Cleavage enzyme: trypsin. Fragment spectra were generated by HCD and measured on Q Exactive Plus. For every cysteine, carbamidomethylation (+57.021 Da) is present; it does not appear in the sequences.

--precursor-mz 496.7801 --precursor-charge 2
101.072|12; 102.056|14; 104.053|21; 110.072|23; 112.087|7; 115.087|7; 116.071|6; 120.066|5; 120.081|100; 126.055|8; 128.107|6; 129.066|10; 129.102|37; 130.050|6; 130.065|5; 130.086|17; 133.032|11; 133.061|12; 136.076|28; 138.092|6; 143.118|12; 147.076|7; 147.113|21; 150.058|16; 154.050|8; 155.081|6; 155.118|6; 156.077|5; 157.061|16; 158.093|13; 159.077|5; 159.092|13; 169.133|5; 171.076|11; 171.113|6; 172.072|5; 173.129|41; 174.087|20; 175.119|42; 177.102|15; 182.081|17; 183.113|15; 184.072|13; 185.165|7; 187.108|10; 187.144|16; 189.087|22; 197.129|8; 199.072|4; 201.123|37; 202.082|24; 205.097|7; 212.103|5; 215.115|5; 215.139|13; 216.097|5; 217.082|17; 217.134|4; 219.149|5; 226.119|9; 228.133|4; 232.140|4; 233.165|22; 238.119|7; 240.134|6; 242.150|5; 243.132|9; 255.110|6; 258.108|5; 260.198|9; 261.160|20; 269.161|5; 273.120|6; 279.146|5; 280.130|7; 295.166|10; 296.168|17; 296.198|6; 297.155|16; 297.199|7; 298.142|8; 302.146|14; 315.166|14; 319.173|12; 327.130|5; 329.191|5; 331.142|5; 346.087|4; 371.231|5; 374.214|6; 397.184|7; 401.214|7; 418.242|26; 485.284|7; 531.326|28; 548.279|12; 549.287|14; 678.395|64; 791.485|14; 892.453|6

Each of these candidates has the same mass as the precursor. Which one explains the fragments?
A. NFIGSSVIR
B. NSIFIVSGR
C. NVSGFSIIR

B fits best. Matched b and y ions by option: 1 for A, 9 for B and 1 for C.

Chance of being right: 0.99
Annotated peaks:
| m/z | ion |
|---|---|
| 112.087 | immonium R-NH3 |
| 120.081 | immonium F |
| 158.093 | y1-NH3 |
| 174.087 | a2 |
| 175.119 | y1 |
| 184.072 | b2-H2O |
| 202.082 | b2 |
| 215.115 | y2-NH3 |
| 232.140 | y2 |
| 297.155 | b3-H2O |
| 298.142 | b3-NH3 |
| 302.146 | y3-NH3 |
| 315.166 | b3 |
| 319.173 | y3 |
| 401.214 | y4-NH3 |
| 418.242 | y4 |
| 531.326 | y5 |
| 678.395 | y6 |
| 791.485 | y7 |